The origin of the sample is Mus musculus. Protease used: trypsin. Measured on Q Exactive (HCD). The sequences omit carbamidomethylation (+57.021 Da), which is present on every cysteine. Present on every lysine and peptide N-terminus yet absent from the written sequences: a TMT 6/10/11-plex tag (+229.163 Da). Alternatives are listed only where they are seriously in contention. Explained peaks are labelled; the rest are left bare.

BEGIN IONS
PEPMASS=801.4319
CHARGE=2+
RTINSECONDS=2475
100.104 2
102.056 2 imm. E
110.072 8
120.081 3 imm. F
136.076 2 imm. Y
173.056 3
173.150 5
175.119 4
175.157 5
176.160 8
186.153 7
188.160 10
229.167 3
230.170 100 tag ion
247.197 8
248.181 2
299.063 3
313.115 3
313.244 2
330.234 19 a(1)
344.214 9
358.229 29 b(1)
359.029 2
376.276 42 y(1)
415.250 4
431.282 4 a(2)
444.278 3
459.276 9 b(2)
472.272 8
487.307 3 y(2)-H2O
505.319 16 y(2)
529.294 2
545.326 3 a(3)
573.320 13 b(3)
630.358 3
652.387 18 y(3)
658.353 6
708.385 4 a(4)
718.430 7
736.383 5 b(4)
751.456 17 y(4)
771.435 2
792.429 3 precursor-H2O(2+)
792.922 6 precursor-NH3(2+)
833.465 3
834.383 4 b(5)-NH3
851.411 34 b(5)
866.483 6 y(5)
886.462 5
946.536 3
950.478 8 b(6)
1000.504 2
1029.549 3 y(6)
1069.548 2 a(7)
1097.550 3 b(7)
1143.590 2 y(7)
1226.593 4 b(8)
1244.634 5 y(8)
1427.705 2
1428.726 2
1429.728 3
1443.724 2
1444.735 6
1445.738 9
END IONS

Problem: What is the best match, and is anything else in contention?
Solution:
* QTNYDVFEK | 99%

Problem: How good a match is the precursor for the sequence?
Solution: The calculated m/z comes out at 801.4324, for an error of -0.6 ppm.

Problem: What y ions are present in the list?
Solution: y1, y2, y3, y4, y5, y6, y7 and y8.